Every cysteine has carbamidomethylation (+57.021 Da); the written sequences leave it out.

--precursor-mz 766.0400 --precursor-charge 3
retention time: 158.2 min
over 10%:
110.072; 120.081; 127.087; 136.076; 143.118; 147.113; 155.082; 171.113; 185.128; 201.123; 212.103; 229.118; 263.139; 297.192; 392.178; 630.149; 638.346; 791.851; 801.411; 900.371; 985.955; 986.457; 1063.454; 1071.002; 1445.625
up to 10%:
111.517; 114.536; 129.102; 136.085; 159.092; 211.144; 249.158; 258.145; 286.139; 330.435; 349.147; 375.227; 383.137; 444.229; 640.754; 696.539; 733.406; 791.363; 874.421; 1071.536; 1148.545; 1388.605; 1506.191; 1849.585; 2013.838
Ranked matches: {"GPGLYLIHGPN[Deamidated]LYCYSDVEK": "99%"}
Modifications: deamidation on N11
Error: +4.4 ppm
Share of listed intensity explained: 59%
Cleavages seen: 10 of 19
Residues whose order the peaks leave open: G1-P2, Y5-I7, P10-L12, C14-D17, V18-E19
Fragment assignments:
147.113	y1
375.227	y3
900.371	y7
1063.454	y8
1388.605	y11
1445.625	y12
791.851	y13++
986.457	y16++
155.082	b2
212.103	b3
129.102	y1-H2O
258.145	y2-H2O
127.087	a2
1148.545	parent++
143.118	int. GL-CO
171.113	int. GL
201.123	int. N[Deamidated]L-CO
229.118	int. N[Deamidated]L
110.072	imm(H)
136.076	imm(Y)

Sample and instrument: The sample material stems from Homo sapiens. Conditions of this sample: material: formalin-fixed paraffin-embedded tumor tissue; clinical group: diffuse large B-cell lymphoma; mixed: patient tumor and super-SILAC cell line standard; extract: tryptic peptides, strong anion exchange fractionation. Fragmented by HCD.